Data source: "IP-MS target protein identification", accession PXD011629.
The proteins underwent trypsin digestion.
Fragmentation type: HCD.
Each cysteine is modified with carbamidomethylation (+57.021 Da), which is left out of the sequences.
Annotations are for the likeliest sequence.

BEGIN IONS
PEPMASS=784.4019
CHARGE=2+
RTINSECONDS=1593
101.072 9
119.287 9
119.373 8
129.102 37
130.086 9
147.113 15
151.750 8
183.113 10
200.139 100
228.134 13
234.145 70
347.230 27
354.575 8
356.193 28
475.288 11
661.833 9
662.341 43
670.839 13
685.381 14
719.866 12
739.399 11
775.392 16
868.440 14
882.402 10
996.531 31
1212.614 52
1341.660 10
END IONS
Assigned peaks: y1 +K = 147.113 | y2 +S = 234.145 | y3 +L = 347.230 | y4 +Q = 475.288 | y6 +TY = 739.399 | y7 +E = 868.440 | y8 +K = 996.531 | y10 +SE = 1212.614 | y11 2+ +Q = 670.839 | b2 +NL = 228.134 | b3 +Q = 356.193 | y1-H2O = 129.102 | y1-NH3 = 130.086 | y11-H2O 2+ = 661.833 | a2 = 200.139 | precursor-H2O 2+ = 775.392 | immonium Q = 101.072
Peptide matches: {"NLQSEKETYQLSK": "confident"}
Modified residues: none | Molecular formula: C67H110N18O25 | Mass error: +0.2 ppm | Explained intensity: 78% | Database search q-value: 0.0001 | Protein match: WD repeat and coiled-coil-containing protein (WDCP, Q9H6R7) | Protein positions: 547-559 | Species: Homo sapiens | Precursor neutral mass: 1566.789 Da | Order not fixed by the main ion series: N1-L2, S4-E5, T8-Y9